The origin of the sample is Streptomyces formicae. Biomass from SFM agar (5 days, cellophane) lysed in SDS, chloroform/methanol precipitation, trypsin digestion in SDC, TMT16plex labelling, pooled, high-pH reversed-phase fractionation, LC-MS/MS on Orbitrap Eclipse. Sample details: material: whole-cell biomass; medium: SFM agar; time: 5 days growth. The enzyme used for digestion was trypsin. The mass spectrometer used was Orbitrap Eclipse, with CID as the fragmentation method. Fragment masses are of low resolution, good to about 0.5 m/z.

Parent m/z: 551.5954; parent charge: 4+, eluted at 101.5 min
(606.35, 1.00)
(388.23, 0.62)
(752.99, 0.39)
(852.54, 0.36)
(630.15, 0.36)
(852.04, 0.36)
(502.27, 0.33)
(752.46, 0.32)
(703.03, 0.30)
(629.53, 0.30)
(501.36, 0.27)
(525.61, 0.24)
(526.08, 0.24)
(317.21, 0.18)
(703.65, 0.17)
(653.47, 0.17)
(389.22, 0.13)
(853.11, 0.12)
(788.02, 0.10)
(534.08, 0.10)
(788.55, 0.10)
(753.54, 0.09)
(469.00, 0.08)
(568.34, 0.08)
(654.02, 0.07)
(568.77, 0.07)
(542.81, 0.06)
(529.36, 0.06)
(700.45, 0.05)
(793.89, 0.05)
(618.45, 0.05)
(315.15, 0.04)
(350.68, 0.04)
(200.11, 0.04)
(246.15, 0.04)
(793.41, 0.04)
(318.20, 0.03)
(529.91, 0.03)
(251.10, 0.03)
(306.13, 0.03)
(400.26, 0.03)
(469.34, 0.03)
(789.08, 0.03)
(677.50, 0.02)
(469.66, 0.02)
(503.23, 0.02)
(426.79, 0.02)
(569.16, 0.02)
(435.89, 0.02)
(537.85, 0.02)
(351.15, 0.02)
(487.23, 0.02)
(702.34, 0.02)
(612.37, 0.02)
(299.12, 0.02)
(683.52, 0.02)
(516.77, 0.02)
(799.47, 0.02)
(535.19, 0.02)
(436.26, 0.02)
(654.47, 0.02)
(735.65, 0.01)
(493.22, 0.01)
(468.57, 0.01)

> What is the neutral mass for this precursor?
2202.352 Da; that is (m/z − 1.00728) times 4.

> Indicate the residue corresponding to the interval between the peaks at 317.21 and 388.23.
A difference of 71.02 is observed; it matches alanine (A), residue mass 71.04.

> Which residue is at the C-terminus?
The residue is arginine (R).

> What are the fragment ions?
[(246.15, "y2"), (317.21, "y3"), (388.23, "y4"), (501.36, "y5"), (629.53, "y6"), (700.45, "y7"), (793.41, "y15^2+"), (618.45, "b3"), (653.47, "b9^2+"), (703.03, "b10^2+"), (752.46, "b11^2+"), (788.02, "b12^2+"), (852.04, "b13^2+"), (389.22, "y4 isotope")]

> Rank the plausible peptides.
[+304.2071]-ISIPLLHQVVVAQLAAAR
Est. probability: 99%

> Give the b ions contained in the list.
b3, b9, b10, b11, b12 and b13.